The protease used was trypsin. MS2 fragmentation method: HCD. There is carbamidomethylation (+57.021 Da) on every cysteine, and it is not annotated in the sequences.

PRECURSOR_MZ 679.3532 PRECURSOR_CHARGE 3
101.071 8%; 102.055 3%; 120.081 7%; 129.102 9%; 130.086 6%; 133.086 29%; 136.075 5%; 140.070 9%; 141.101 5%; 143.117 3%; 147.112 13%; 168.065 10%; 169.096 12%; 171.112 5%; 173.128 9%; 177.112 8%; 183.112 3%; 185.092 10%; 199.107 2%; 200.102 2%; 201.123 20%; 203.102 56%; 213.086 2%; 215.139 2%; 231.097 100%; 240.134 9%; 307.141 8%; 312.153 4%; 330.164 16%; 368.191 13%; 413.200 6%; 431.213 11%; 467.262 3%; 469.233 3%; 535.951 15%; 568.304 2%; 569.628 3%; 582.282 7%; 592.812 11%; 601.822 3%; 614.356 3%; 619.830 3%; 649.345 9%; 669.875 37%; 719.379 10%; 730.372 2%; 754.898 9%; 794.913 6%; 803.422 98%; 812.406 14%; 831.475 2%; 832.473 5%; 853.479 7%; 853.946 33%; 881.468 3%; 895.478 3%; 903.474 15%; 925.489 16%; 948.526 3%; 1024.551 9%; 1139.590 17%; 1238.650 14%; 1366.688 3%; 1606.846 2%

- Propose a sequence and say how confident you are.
  TEVTPAAQVDVLYSRVCK
Conf.: 0.99

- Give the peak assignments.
  231.097	b2
803.422	y14^2
203.102	a2
853.946	y15^2
201.123	int. VT
1139.590	y9
330.164	b3
925.489	y7
903.474	y16^2
1238.650	y10
812.406	y6
147.112	y1
368.191	int. PAAQ
169.096	int. PA
431.213	b4
719.379	y12^2
754.898	y13^2
173.128	int. VT-CO
1024.551	y8
649.345	y5
240.134	int. PAA
129.102	y1-H2O
307.141	y2
101.071	imm(Q)
582.282	int. PAAQVD
130.086	y1-NH3
794.913	y14-NH3^2
413.200	b4-H2O
141.101	int. PA-CO
136.075	imm(Y)
171.112	int. TP-CO
312.153	b3-H2O
467.262	int. PAAQV
183.112	int. VT-H2O
102.055	imm(E)
619.830	y10^2
213.086	b2-H2O
199.107	int. TP
200.102	int. AQ

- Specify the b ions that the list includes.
  b2, b3 and b4.

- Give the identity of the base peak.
  The ion b2 gives the peak at m/z 231.097; it corresponds to the first 2 residues (TE), charge 1+.

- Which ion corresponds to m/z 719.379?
  m/z 719.379 corresponds to y12^2, i.e. the last 12 residues (AQVDVLYSRVCK), charge 2+.